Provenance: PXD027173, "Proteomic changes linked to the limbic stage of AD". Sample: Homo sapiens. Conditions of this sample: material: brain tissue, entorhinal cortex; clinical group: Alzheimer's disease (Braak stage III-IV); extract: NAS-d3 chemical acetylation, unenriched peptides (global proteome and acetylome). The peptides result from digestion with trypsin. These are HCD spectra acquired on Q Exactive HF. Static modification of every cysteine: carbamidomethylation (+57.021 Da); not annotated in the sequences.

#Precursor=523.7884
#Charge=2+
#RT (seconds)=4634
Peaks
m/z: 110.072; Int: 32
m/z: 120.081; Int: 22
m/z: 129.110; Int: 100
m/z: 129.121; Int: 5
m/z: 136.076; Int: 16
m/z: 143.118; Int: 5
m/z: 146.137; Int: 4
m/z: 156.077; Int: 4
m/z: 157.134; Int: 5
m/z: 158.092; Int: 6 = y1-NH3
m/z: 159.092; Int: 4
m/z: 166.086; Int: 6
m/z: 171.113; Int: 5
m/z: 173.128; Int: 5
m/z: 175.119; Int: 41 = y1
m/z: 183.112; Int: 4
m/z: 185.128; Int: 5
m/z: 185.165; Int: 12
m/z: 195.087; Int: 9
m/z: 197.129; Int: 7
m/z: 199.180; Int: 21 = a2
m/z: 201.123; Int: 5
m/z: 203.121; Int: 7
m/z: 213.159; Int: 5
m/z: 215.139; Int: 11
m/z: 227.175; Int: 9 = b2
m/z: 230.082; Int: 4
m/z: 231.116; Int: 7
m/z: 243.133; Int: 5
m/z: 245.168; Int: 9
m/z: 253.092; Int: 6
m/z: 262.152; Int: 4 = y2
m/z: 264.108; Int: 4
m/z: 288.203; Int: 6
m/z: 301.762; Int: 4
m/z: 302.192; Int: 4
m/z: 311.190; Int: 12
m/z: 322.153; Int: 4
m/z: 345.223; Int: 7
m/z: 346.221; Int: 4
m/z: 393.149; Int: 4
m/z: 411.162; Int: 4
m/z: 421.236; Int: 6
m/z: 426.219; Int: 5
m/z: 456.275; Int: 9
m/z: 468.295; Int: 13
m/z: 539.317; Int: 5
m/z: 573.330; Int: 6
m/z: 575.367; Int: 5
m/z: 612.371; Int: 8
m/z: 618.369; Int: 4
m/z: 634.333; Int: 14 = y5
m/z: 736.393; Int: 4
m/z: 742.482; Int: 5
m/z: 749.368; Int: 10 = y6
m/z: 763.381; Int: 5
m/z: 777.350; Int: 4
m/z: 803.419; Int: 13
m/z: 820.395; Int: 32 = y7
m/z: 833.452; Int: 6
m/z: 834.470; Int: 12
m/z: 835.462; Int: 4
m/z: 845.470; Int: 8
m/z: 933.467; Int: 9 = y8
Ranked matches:
1) LLADQMISR - 0.99
Chemical formula: C44H79N13O14S; Theoretical neutral mass: 1045.5590 Da; Share of listed intensity explained: 23%; Observed mass: 1045.562 Da; Specificity: one end was not made by the enzyme; Order not shown by the fragments: Q5-I7